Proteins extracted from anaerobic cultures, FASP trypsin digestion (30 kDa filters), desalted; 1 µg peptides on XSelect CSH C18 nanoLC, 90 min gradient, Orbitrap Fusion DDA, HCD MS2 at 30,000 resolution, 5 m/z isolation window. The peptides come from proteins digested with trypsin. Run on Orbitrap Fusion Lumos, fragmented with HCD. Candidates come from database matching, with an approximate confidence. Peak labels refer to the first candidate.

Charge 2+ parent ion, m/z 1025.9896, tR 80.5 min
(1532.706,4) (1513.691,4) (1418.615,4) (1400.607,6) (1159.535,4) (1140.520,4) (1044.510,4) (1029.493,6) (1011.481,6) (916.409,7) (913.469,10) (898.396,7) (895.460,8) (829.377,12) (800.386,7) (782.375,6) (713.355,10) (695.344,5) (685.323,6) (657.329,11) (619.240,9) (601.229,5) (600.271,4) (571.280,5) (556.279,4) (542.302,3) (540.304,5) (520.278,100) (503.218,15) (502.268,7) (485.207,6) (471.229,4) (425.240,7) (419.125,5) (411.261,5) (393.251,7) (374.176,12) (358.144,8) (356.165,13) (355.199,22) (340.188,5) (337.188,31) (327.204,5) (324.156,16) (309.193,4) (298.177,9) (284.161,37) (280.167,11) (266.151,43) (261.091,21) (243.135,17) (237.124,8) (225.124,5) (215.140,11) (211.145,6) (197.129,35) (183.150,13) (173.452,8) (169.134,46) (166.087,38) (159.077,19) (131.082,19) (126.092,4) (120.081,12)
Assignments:
immonium F 120.081
int. SA-CO 131.082
int. SA 159.077
y1 166.087
int. PV-CO 169.134
int. PI-CO 183.150
int. PV 197.129
int. PI 211.145
a2 215.140
b2-H2O 225.124
y2 237.124
b2 243.135
int. ME 261.091
int. PVS-H2O 266.151
int. PIS-H2O 280.167
int. PVS 284.161
int. PIS 298.177
y3 324.156
int. EPI 340.188
int. PVSA 355.199
b3-H2O 356.165
int. MEP 358.144
b3 374.176
int. PISI 411.261
int. MDGD 419.125
int. LMEP 471.229
b4-H2O 485.207
y5-H2O 502.268
b4 503.218
y5 520.278
int. PISIM 542.302
b5 600.271
int. PISIMD 657.329
b6-H2O 695.344
b6 713.355
b7-H2O 782.375
b7 800.386
b8-H2O 895.460
b8 913.469
b9 1044.510
b10 1159.535
b13-H2O 1400.607
b13 1418.615
b14-H2O 1513.691
Best candidate: ELMEPISIMDGDSLPVSAF 0.99
Modified residues: none
Theoretical neutral mass: 2049.9639 Da
Error: +0.4 ppm
Share of listed intensity explained: 82%
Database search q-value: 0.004
Neutral mass: 2049.965 Da
Cleavage: one end was not made by the enzyme
Order not shown by the fragments: E1-L2, G11-S13, P15-V16